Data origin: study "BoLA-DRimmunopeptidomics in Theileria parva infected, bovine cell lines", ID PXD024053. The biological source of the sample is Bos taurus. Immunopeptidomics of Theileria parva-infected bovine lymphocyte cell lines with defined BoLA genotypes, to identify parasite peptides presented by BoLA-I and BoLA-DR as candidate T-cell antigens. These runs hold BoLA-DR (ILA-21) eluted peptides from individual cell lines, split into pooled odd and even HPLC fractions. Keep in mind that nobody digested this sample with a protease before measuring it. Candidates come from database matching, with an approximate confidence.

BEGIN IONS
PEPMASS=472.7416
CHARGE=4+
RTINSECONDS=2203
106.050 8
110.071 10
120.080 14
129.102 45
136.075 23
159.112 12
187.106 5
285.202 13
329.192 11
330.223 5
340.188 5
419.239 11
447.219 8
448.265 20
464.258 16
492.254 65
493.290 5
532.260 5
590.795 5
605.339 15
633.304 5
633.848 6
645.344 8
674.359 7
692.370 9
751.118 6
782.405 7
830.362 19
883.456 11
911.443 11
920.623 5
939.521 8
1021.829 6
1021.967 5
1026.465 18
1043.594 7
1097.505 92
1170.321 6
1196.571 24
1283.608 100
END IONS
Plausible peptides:
- RATYLSVADEHLRHYG, probability 0.99
Modified residues: none | Calculated monoisotopic mass: 1886.9387 Da | Precursor error: -0.8 ppm | Matched intensity: 68% | Cleavages seen: 10 of 15 | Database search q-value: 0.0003 | From protein: Protein tweety homolog (TTYH2, A7YWH0) | Residues: 513-528 | Order not fixed by the main ion series: R1-T3, R13-G16
Assigned peaks: 110.071 imm. H; 136.075 imm. Y; 159.112 internal SV-CO; 187.106 internal SV; 329.192 b3; 447.219 y7-H2O^2+; 464.258 a4; 492.254 b4; 532.260 y4; 605.339 b5; 633.304 y11-H2O^2+; 645.344 y5; 674.359 b6-H2O; 692.370 b6; 782.405 y6; 911.443 y7; 1026.465 y8; 1097.505 y9; 1196.571 y10; 1283.608 y11